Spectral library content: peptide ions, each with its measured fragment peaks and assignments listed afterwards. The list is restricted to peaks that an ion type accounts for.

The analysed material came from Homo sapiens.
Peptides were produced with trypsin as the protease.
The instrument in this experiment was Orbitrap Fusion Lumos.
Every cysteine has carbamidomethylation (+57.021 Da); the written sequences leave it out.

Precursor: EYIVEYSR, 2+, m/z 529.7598
102.054 5 a1
136.075 15 imm Y
175.118 26 y1
262.150 8 y2
265.118 53 a2
293.113 24 b2
388.186 17 b3-H2O
425.213 30 y3
536.247 6 y4-H2O
554.257 67 y4
653.325 100 y5
766.409 51 y6
Conf.: secure, 99%

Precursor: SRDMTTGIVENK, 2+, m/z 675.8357
129.102 94 y1-H2O
130.086 16 y1-NH3
147.112 26 y1
244.129 32 y2-NH3
261.155 63 y2
372.188 23 y3-H2O
373.175 11 y3-NH3
390.200 16 y3
431.709 16 b8^2+
489.267 23 y4
667.329 25 p-NH3^2+
749.328 43 b7
834.414 44 a8
862.411 95 b8
933.484 50 a9
961.477 65 b9
1062.525 41 a10
1090.521 100 b10
1107.533 12 y10
1204.577 26 b11
Conf.: secure, 99%

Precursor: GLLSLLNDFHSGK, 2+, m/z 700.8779
129.101 5 y1-H2O
143.117 44 a2
171.112 26 b2
173.127 14 int(LS-CO)
201.122 22 int(LS)
204.133 7 y2
284.196 24 b3
291.165 22 y3
296.196 11 int(LLS-H2O)
314.206 8 int(LLS)
353.217 37 b4-H2O
371.228 20 b4
410.211 6 y4-H2O
428.224 24 y4
456.317 9 a5
459.224 9 y8^2+
466.302 16 b5-H2O
484.313 7 b5
514.203 4 int(NDFH)
515.767 8 y9^2+
557.282 5 y5-H2O
559.284 12 y10^2+
575.292 23 y5
607.315 4 y11-NH3^2+
615.826 14 y11^2+
690.319 18 y6
787.334 7 y7-NH3
804.362 65 y7
899.437 10 y8-H2O
900.424 10 y8-NH3
917.446 100 y8
1012.513 4 y9-H2O
1013.513 4 y9-H2O isotope
1030.529 45 y9
1099.545 8 y10-H2O
1100.550 9 y10-H2O isotope
1110.599 6 b10
1117.561 81 y10
1230.641 20 y11
Conf.: secure, 99%

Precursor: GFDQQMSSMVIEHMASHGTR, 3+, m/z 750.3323
175.119 17 y1
177.102 100 a2
205.097 29 b2
244.093 36 int(DQ)
257.125 9 int(QQ)
288.101 12 int(MSS-H2O)
306.113 9 int(MSS)
320.125 28 b3
333.188 11 y3
372.150 22 int(DQQ)
405.181 15 int(SSMV)
448.180 10 b4
448.711 25 y8^2+
470.247 10 y4
513.234 15 y9^2+
557.279 22 y5
569.774 15 y10^2+
576.236 8 b5
619.308 19 y11^2+
628.317 41 y6
684.835 14 y12^2+
728.346 22 y13^2+
759.358 57 y7
771.863 43 y14^2+
837.384 62 y15^2+
892.900 21 y16-NH3^2+
893.403 26 y16-NH3^2+ isotope
896.418 74 y8
901.410 21 y16^2+
956.926 15 y17-NH3^2+
1022.957 11 y18^2+
1023.453 20 y18^2+ isotope
1025.463 77 y9
1138.544 63 y10
1237.609 26 y11
1455.694 9 y13
1542.723 13 y14
Conf.: secure, 99%

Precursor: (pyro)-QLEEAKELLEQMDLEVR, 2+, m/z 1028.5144
200.139 27 int(AK)
274.186 30 y2
483.203 28 b4
516.313 51 y4
554.246 33 b5
811.385 49 b7
890.427 37 y7
924.461 30 b8
1019.473 82 y8
1020.005 44 p-NH3^2+
1132.562 100 y9
1245.646 80 y10
1374.695 74 y11
Conf.: secure, 99%

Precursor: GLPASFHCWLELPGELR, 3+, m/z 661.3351
159.091 7 imm W
169.097 4 int(PA)
171.113 4 b2
175.119 8 y1
286.163 21 y5^2+
288.202 15 y2
474.263 12 y4
540.255 5 int(PASFH)
571.319 100 y5
684.402 21 y6
700.283 9 int(PASFHC)
705.358 8 y11^2+
813.444 28 y7
906.445 16 y15^2+
926.526 14 y8
1112.605 7 y9
1272.628 13 y10
Conf.: secure, 99%